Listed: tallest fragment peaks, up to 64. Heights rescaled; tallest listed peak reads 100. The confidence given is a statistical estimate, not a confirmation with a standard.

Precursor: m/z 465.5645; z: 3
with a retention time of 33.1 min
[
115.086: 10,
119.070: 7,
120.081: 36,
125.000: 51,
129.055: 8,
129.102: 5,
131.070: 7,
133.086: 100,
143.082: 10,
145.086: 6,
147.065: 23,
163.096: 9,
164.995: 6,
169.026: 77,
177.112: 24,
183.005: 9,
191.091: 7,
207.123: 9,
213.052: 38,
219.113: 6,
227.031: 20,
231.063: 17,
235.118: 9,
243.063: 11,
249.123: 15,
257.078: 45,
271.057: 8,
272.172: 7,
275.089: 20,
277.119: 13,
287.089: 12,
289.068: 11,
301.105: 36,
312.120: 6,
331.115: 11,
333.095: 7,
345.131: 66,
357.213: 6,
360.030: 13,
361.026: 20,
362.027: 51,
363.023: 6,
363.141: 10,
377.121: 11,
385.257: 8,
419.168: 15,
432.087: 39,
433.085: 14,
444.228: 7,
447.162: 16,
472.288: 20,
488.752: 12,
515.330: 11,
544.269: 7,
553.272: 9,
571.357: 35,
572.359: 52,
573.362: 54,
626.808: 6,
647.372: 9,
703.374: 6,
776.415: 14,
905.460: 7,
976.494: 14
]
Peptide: AAFEAEEAEKATK (prob. 0.90)
Modified residues: none; Monoisotopic mass: 1393.6725 Da; Precursor error: -0.6 ppm; Matched intensity: 12%; Cleavages seen: 6 of 12; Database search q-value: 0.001; From protein: DNA-directed RNA polymerase subunit beta (rpoB, Q97NQ7); Order not shown by the fragments: A8-K13
Matched peaks:
[
115.086: 10 (a2),
119.070: 7 (?),
120.081: 36 (imm F),
125.000: 51 (?),
129.055: 8 (?),
129.102: 5 (y1-H2O),
131.070: 7 (?),
133.086: 100 (?),
143.082: 10 (b2),
145.086: 6 (?),
147.065: 23 (?),
163.096: 9 (?),
164.995: 6 (?),
169.026: 77 (?),
177.112: 24 (?),
183.005: 9 (?),
191.091: 7 (?),
207.123: 9 (?),
213.052: 38 (?),
219.113: 6 (?),
227.031: 20 (?),
231.063: 17 (?),
235.118: 9 (?),
243.063: 11 (?),
249.123: 15 (?),
257.078: 45 (?),
271.057: 8 (?),
272.172: 7 (?),
275.089: 20 (?),
277.119: 13 (?),
287.089: 12 (?),
289.068: 11 (?),
301.105: 36 (?),
312.120: 6 (?),
331.115: 11 (?),
333.095: 7 (?),
345.131: 66 (?),
357.213: 6 (?),
360.030: 13 (?),
361.026: 20 (?),
362.027: 51 (?),
363.023: 6 (?),
363.141: 10 (?),
377.121: 11 (?),
385.257: 8 (?),
419.168: 15 (?),
432.087: 39 (?),
433.085: 14 (?),
444.228: 7 (y8-H2O^2),
447.162: 16 (?),
472.288: 20 (?),
488.752: 12 (y9^2),
515.330: 11 (?),
544.269: 7 (y10-H2O^2),
553.272: 9 (y10^2),
571.357: 35 (?),
572.359: 52 (?),
573.362: 54 (?),
626.808: 6 (y11^2),
647.372: 9 (y6),
703.374: 6 (?),
776.415: 14 (y7),
905.460: 7 (y8),
976.494: 14 (y9)
]

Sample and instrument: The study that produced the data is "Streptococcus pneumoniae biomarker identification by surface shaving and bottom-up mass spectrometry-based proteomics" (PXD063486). Sample organism: Streptococcus pneumoniae. Recorded for this sample: strain: CCUG 17113; material: intact cells (surface-shaved peptides); medium: Columbia agar with 5% horse blood; time: 18 h (stationary phase); extract: trypsin surface shaving; method: Orbitrap Fusion Lumos, DDA. Digestion of the proteins employed trypsin.